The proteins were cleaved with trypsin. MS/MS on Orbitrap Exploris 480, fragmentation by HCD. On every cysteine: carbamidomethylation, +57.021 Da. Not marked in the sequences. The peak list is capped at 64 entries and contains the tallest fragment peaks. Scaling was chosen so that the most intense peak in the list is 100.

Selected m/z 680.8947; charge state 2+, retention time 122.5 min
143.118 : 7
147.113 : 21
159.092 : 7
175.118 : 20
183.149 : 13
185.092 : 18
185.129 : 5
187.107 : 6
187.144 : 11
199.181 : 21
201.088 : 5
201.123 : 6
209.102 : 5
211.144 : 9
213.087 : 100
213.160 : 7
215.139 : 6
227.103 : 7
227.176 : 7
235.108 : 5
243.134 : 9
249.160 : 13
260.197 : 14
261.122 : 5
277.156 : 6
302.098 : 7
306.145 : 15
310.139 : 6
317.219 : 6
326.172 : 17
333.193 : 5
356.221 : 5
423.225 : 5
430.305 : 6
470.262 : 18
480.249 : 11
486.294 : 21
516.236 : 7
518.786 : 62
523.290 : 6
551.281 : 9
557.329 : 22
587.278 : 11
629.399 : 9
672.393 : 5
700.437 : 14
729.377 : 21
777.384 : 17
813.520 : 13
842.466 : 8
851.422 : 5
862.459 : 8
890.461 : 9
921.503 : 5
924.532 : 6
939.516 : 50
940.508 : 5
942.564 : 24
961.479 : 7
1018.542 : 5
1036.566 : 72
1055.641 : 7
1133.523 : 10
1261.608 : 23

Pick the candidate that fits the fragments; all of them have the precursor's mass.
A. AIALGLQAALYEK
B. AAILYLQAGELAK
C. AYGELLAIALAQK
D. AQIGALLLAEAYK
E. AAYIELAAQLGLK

AAYIELAAQLGLK, labeled E.

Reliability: 99%
Matched peaks:
y1 147.113
y2 260.197
y3 317.219
y4 430.305
y6 629.399
y7 700.437
y8 813.520
y9 942.564
y10 1055.641
b3 306.145